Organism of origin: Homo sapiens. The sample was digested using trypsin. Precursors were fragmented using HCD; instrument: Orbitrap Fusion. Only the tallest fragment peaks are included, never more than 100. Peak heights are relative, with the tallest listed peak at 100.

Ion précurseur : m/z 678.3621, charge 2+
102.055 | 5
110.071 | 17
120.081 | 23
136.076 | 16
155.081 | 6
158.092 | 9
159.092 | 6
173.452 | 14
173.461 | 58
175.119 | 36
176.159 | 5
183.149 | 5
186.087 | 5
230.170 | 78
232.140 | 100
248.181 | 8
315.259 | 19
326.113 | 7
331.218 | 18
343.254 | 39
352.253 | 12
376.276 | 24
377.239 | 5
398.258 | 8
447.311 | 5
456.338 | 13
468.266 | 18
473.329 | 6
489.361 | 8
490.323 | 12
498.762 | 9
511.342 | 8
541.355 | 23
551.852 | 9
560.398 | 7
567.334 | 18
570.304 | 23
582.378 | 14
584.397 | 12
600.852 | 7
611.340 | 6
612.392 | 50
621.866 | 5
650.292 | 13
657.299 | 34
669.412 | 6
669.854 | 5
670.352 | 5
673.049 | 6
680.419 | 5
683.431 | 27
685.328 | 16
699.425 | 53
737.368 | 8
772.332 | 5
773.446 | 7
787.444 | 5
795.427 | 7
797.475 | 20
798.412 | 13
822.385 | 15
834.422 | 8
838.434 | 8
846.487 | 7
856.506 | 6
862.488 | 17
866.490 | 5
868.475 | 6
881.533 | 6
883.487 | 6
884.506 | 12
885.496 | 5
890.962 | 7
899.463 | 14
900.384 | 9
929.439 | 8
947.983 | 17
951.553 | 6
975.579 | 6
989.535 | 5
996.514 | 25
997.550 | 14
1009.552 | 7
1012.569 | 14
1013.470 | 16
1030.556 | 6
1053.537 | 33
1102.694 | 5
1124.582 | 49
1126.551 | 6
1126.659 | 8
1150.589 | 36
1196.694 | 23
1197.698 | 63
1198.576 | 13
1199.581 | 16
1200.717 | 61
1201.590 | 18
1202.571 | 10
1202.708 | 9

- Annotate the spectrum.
  175.12,y1 +R
232.14,y2 +G
657.30,y5 +YFN[Deamidated]
772.33,y6 +D
900.38,y7 +Q
1013.47,y8 +L
343.25,b1 +[TMT6plex]-L
456.34,b2 +L
584.40,b3 +Q
699.43,b4 +D
862.49,b5 +Y
1009.55,b6 +F
1124.58,b7 +N[Deamidated]
158.09,y1-NH3
315.26,a1
669.85,parent-NH3 2+
120.08,Imm-F
136.08,Imm-Y
230.17,intact tag
670.35,parent-NH3 2+ 13C

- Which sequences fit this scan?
  [TMT6plex]-LLQDYFN[Deamidated]GR
Reliability: confident, 99%

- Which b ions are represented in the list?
  b1, b2, b3, b4, b5, b6 and b7.

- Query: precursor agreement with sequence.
  The m/z should be 678.3615 in theory, so the error is +0.9 ppm.

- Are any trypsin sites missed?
  None.